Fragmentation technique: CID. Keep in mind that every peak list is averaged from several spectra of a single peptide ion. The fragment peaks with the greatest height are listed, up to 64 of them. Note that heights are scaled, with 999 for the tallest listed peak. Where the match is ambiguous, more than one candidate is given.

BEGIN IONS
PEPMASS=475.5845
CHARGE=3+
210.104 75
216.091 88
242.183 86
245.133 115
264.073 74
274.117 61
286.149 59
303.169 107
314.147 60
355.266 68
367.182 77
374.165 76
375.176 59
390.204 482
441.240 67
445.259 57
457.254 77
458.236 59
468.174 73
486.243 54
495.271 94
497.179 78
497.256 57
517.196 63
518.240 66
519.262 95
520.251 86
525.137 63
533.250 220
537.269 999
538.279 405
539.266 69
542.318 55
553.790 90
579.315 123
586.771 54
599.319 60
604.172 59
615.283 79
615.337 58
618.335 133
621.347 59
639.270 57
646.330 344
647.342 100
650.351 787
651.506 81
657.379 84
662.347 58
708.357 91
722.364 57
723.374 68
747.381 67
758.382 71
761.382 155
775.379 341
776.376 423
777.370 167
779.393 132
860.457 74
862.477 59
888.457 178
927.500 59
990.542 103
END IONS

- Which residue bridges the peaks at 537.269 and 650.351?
  Peak-to-peak difference 113.082; matches leucine or isoleucine (L/I), residue mass 113.084.

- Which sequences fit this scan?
  KLC[Carbamidomethyl]MLELFSQR [0.99]

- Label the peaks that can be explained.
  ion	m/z
y2	303.17
y3	390.20
y4	537.27
y5	650.35
y6	779.39
b2	242.18
b4	533.25
b5	646.33
b6	775.38
b7	888.46
y2-NH3	286.15
y4-H2O	519.26
y6-H2O	761.38
a5	618.34
a6	747.38
a7	860.46
internal-SQ	216.09
internal-ML	245.13
internal-LC[Carbamidomethyl]	274.12
internal-MLE	374.17
internal-LC[Carbamidomethyl]ML	518.24
y4 M+1	538.28
b5 M+1	647.34

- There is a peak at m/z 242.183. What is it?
  m/z 242.183 corresponds to b2, i.e. the first 2 residues (KL), charge 1+.

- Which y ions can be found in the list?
  y2, y3, y4, y5 and y6.

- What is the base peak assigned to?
  m/z 537.269 is y4: the last 4 residues (FSQR), charge 1+.